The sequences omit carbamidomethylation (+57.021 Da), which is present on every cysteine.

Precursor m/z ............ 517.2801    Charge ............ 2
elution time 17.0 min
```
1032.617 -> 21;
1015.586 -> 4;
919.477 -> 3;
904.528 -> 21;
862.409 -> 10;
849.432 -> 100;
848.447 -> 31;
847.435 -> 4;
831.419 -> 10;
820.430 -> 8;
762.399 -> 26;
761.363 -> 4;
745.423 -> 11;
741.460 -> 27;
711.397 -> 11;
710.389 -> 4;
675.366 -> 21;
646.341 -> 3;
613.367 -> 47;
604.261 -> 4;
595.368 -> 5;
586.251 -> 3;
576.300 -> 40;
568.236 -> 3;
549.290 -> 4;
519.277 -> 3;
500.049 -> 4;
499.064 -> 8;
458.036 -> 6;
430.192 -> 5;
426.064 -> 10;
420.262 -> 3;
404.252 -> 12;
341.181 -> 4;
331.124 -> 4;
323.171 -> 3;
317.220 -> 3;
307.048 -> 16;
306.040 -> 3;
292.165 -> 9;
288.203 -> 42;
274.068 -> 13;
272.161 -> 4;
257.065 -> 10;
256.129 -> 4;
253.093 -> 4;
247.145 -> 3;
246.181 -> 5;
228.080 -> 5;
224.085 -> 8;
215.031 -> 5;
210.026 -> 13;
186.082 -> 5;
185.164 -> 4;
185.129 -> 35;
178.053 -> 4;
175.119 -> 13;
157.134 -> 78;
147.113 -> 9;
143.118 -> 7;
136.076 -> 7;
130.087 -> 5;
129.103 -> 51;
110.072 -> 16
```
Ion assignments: 147.113 [y1+], 246.181 [y2+], 317.220 [y3+], 404.252 [y4+], 519.277 [y5+], 576.300 [y6+], 675.366 [y7+], 762.399 [y8+], 849.432 [y9+], 185.129 [b2+], 272.161 [b3+], 129.103 [y1-H2O+], 130.087 [y1-NH3+], 831.419 [y9-H2O+], 341.181 [b4-H2O+], 157.134 [a2+], 331.124 [int(GDSA)]
Match: ALSSVGDSAVK (almost certain, 99%)
PTMs: none | Theoretical neutral mass: 1032.5451 Da | Error: +0.5 ppm | Backbone bonds with an ion: 9 of 10 | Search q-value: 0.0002 | Source protein: malate dehydrogenase (ACA1_152960, L8HFT9) | Protein's organism: Acanthamoeba castellanii

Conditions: Sample organism: Acanthamoeba castellanii str. Neff. Sample details: strain: Neff; material: purified mature cyst walls. Digestion enzyme: trypsin.